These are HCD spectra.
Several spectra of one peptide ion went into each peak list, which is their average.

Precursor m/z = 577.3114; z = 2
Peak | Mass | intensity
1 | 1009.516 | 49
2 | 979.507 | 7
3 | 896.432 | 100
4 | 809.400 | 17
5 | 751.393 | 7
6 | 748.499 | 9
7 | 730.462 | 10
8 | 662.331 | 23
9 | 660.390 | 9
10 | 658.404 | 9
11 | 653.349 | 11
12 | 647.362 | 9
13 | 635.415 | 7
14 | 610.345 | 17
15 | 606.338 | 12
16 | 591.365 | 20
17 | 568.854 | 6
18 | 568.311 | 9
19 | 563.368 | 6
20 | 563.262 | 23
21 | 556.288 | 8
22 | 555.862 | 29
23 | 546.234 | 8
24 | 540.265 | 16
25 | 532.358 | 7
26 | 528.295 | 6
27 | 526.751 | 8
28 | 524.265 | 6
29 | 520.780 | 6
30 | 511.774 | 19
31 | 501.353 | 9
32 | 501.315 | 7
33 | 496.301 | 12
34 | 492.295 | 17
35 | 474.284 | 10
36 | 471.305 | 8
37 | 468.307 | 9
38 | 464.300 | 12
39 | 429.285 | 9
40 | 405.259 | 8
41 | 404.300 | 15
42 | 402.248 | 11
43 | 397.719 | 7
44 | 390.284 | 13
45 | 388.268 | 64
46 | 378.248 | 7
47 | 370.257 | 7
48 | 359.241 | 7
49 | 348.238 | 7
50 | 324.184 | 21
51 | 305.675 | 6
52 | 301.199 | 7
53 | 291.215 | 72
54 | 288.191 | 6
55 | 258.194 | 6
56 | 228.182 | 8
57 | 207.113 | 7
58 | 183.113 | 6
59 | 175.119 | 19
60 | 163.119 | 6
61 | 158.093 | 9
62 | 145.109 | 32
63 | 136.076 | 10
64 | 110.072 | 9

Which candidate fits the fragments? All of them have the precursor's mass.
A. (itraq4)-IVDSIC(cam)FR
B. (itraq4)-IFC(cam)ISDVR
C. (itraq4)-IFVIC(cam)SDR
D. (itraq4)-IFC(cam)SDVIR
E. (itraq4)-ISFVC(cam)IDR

Pick E, (itraq4)-ISFVC(cam)IDR.

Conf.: high
Ion assignments: 896.432: y7; 145.109: cleaved tag; 662.331: y5; 563.262: y4; 591.365: b4; 175.119: y1; 492.295: b3; 809.400: y6; 464.300: a3; 474.284: b3-H2O; 568.311: precursor-H2O++; 158.093: y1-NH3; 546.234: y4-NH3; 979.507: b7; 751.393: b5; 258.194: b1; 563.368: a4